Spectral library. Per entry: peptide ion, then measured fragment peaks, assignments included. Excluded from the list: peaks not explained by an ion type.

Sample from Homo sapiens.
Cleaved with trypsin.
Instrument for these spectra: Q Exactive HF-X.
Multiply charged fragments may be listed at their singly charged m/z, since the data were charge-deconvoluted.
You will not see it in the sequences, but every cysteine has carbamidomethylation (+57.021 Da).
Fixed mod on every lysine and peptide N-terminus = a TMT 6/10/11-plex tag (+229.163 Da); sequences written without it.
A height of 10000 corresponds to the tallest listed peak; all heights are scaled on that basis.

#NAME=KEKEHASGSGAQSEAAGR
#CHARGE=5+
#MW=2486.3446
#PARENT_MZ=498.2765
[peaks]
101.071 : 754 = imm Q
102.055 : 649 = imm E
110.072 : 428 = imm H
158.093 : 682 = y1-NH3
175.119 : 1934 = y1
215.114 : 574 = y2-NH3
217.083 : 319 = internal SE
230.171 : 986 = whole tag
232.141 : 928 = y2
288.120 : 338 = internal SEA
303.178 : 1017 = y3
350.676 : 265 = y7-H2O++
374.216 : 3066 = y4
401.596 : 367 = b4+++
485.247 : 403 = y5-H2O
503.258 : 1200 = y5
590.290 : 2089 = y6
1202.773 : 482 = b4
1311.836 : 558 = a5
1339.833 : 1722 = b5
1382.875 : 518 = a6
1410.872 : 1221 = b6
1497.901 : 1290 = b7
1554.924 : 1467 = b8
1613.961 : 1862 = a9
1623.946 : 2939 = b9-H2O
1641.956 : 1591 = b9
1680.965 : 2793 = b10-H2O
1698.978 : 10000 = b10
1742.021 : 1065 = a11
1770.016 : 1580 = b11
//
Reliability: 99%